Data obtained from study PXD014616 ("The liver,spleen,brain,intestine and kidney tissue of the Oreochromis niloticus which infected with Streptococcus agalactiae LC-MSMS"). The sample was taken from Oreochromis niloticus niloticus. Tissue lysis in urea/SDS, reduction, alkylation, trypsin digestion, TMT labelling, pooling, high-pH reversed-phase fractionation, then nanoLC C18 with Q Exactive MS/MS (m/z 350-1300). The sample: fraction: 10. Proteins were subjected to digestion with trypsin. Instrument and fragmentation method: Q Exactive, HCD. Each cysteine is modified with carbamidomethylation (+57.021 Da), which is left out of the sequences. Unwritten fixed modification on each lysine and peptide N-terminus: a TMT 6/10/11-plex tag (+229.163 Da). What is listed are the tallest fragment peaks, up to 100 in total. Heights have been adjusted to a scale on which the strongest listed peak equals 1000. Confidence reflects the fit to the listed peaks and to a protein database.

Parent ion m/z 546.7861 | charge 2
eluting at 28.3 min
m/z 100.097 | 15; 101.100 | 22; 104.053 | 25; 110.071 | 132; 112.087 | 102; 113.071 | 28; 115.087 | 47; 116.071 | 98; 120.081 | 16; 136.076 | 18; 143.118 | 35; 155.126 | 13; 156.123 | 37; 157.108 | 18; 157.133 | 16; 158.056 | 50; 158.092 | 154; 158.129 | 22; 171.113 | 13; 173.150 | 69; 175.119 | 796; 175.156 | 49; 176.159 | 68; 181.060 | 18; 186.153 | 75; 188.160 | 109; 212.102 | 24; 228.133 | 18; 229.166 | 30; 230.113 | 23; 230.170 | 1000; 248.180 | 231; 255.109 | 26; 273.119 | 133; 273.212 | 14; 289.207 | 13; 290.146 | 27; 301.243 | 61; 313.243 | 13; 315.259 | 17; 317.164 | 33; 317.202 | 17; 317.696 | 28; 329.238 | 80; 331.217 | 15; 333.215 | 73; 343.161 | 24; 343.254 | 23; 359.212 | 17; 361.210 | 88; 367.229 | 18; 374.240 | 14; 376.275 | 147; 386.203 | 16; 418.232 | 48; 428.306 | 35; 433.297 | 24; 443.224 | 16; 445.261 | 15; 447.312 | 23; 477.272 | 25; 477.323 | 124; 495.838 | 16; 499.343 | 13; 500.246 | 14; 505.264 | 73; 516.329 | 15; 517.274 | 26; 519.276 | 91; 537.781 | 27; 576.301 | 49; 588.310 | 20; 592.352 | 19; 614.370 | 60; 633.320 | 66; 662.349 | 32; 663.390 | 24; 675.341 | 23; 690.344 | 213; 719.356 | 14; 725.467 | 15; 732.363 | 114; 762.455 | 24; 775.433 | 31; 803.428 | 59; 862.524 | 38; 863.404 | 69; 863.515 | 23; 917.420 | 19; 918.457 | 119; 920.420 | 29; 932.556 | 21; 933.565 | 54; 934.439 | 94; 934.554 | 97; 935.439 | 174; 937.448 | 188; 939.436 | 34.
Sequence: MGSAGGLDR
Reliability: 99%
Theoretical neutral mass: 1091.5596 Da; Mass error: -1.8 ppm; Bond coverage: 8 of 8; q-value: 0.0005; Source protein: Heterogeneous nuclear ribonucleoprotein M (HNRNPM, I3J012); Measured neutral mass: 1091.558 Da; Residues whose order the peaks leave open: none
Explained peaks: 104.053 [Imm-M]; 112.087 [Imm-R-NH3]; 157.108 [y1-H2O]; 158.092 [y1-NH3]; 175.119 [y1]; 228.133 [GGL internal]; 230.170 [intact tag]; 273.119 [y2-NH3]; 290.146 [y2]; 333.215 [a1]; 343.161 [GGLD internal]; 361.210 [b1]; 386.203 [y3-NH3]; 418.232 [b2]; 443.224 [y4-NH3]; 477.272 [a3]; 500.246 [y5-NH3]; 505.264 [b3]; 517.274 [y5]; 537.781 [precursor-H2O^2+]; 576.301 [b4]; 588.310 [y6]; 633.320 [b5]; 662.349 [a6]; 675.341 [y7]; 690.344 [b6]; 732.363 [y8]; 775.433 [a7]; 803.428 [b7]; 918.457 [b8]